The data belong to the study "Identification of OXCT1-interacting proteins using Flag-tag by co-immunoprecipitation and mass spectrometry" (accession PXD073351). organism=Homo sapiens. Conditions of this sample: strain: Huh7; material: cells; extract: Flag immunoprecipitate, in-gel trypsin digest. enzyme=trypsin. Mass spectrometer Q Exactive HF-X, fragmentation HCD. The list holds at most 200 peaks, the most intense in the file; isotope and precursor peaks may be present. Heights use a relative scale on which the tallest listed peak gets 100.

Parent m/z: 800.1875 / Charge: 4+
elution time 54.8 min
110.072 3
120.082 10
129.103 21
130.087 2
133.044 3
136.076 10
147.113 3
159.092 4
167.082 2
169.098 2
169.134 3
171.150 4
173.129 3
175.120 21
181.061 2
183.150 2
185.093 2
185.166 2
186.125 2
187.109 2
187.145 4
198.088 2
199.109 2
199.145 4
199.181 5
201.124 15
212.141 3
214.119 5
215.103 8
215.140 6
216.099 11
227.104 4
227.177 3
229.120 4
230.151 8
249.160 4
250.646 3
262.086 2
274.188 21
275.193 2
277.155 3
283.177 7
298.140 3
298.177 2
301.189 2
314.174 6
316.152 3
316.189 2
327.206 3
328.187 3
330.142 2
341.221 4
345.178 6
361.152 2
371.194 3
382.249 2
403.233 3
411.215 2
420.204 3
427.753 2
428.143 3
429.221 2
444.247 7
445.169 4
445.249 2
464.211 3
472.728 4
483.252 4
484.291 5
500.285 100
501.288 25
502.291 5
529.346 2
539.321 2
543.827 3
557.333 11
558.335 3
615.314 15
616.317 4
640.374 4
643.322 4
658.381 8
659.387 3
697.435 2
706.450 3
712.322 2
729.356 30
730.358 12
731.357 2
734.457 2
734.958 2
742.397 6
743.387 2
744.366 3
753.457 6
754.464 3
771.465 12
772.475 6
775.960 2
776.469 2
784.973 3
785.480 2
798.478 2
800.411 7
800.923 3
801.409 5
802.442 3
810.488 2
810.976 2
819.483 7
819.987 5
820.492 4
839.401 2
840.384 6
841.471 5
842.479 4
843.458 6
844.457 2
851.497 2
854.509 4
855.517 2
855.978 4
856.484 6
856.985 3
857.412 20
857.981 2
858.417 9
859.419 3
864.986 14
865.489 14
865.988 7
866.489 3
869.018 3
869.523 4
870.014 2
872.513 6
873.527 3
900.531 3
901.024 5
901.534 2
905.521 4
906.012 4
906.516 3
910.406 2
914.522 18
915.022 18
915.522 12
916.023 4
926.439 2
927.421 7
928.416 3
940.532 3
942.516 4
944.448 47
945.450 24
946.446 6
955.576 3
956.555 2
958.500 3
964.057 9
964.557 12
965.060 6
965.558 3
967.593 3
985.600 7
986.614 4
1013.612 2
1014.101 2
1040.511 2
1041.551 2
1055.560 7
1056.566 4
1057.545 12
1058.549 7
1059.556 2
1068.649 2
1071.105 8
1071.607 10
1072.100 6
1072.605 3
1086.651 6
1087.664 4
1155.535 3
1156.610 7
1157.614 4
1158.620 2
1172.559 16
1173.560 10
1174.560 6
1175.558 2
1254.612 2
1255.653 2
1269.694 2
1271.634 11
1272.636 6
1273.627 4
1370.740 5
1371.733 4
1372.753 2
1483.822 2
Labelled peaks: y(1) +R = 175.120, y(2) +V = 274.188, y(3) +E = 403.233, y(4) +P = 500.285, y(4)++ = 250.646, y(5) +D = 615.314, y(6) +N = 729.356, y(7) +Q = 857.412, y(8) +S = 944.448, y(8)++ = 472.728, y(10) +DI = 1172.559, y(11) +V = 1271.634, b(2) +TK = 230.151, b(3) +D = 345.178, b(4) +V = 444.247, b(5) +L = 557.333, b(6) +T = 658.381, b(7) +I = 771.465, b(8) +T = 872.513, b(9) +L = 985.600, b(10) +T = 1086.651, b(10)++ = 543.827, b(14)++ = 784.973, b(15)++ +C[+57.0215] = 864.986, b(16)++ +V = 914.522, b(17)++ +V = 964.057, b(19)++ +VD = 1071.105, y(7)-H2O = 839.401, y(7)-NH3 = 840.384, y(7)-H2O++ = 420.204, y(8)-H2O = 926.439, y(8)-NH3 = 927.421, y(8)-NH3++ = 464.211, y(9)-NH3 = 1040.511, y(10)-NH3 = 1155.535, y(11)-NH3 = 1254.612, b(2)-H2O = 212.141, b(5)-H2O = 539.321, b(6)-H2O = 640.374, b(7)-H2O = 753.457, b(8)-H2O = 854.509, b(8)-H2O++ = 427.753, b(9)-H2O = 967.593, b(14)-H2O++ = 775.960, b(15)-H2O++ = 855.978, b(16)-H2O++ = 905.521, VV-CO internal = 171.150, VT-CO internal = 173.129, DV-CO internal = 187.109, LT-CO internal = 187.145, SQ-H2O internal = 198.088, TP internal = 199.109, VV internal = 199.145, VT internal = 201.124, DV internal = 215.103, LT internal = 215.140, SQ internal = 216.099, PE internal = 227.104, DI internal = 229.120, TC[+57.0215] internal = 262.086, PK[+57.0215] internal = 283.177, DIS-H2O internal = 298.140, TIT-H2O internal = 298.177, VVD internal = 314.174, DIS internal = 316.152, TIT internal = 316.189, DVL internal = 328.187, SQN internal = 330.142, PK[+57.0215]V internal = 382.249, SQND internal = 445.169, PK[+57.0215]VTC[+57.0215] internal = 643.322, PK[+57.0215]VTC[+57.0215]V internal = 742.397, immonium C(cam) = 133.044, y(2) isotope = 275.193, b(4) isotope = 445.249, y(4) isotope = 501.288, y(4) 2nd isotope = 502.291, b(5) isotope = 558.335, y(5) isotope = 616.317, b(6) isotope = 659.387, y(6) isotope = 730.358, y(6) 2nd isotope = 731.357, b(7)-H2O isotope = 754.464, b(7) isotope = 772.475, b(14)-H2O++ isotope = 776.469, b(14)++ isotope = 785.480, b(8)-H2O isotope = 855.517, b(15)-H2O++ isotope = 856.484, b(15)-H2O++ 2nd isotope = 856.985, y(7) isotope = 858.417, y(7) 2nd isotope = 859.419, b(15)++ isotope = 865.489, b(15)++ 2nd isotope = 865.988, b(15)++ 3rd isotope = 866.489, b(16)++ isotope = 915.022, b(16)++ 2nd isotope = 915.522, b(16)++ 3rd isotope = 916.023, y(8)-NH3 isotope = 928.416, y(8) isotope = 945.450, y(8) 2nd isotope = 946.446, b(17)++ isotope = 964.557, b(17)++ 2nd isotope = 965.060, b(17)++ 3rd isotope = 965.558, b(19)++ isotope = 1071.607, b(19)++ 2nd isotope = 1072.100, b(19)++ 3rd isotope = 1072.605, y(10) isotope = 1173.560, y(10) 2nd isotope = 1174.560, y(10) 3rd isotope = 1175.558, y(11) isotope = 1272.636
ID: TKDVLTITLTPK[+57.0215]VTC[+57.0215]VVVDISQNDPEVR, moderate
Neutral mass: 3196.721 Da